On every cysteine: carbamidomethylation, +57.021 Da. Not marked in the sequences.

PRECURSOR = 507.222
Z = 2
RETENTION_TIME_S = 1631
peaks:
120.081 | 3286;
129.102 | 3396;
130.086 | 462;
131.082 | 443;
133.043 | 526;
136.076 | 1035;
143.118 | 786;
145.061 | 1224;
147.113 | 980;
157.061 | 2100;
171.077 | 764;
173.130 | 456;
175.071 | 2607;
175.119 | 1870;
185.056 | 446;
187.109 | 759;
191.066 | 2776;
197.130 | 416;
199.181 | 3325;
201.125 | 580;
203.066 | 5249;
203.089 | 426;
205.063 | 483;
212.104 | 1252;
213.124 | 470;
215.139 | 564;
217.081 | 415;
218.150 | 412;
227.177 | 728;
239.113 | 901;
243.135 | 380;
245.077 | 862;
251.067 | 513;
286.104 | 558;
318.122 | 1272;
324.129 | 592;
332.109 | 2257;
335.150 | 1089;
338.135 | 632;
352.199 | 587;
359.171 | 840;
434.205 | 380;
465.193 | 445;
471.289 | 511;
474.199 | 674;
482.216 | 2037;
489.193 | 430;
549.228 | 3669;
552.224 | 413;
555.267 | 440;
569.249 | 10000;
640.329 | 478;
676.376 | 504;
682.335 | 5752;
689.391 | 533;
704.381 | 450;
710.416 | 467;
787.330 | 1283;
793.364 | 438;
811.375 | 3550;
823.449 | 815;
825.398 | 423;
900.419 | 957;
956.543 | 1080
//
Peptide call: SDELSFCR
Chance of being right: 99%
Mods: only the fixed ones
Molecular formula: C41H64N12O16S
Intensity explained: 53%
Cleavages seen: 6 of 7
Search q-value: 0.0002
Species: Homo sapiens
Residues whose order the peaks leave open: S1-D2
Interpreted peaks:
- imm F, 120.081
- imm C(cam), 133.043
- int LS-CO, 173.130
- a2, 175.071
- y1, 175.119
- b2-H2O, 185.056
- int LS, 201.125
- b2, 203.066
- int EL-CO, 215.139
- int DE-CO, 217.081
- int EL, 243.135
- int DE, 245.077
- y2-NH3, 318.122
- b3, 332.109
- y2, 335.150
- y3-NH3, 465.193
- y3, 482.216
- y4-NH3, 552.224
- y4, 569.249
- y5, 682.335
- y6-H2O, 793.364
- y6, 811.375

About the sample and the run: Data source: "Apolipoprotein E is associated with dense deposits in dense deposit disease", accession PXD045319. The sample derives from Homo sapiens. Recorded for this sample: material: laser-microdissected glomeruli (FFPE kidney biopsy). Proteins were cut into peptides with trypsin.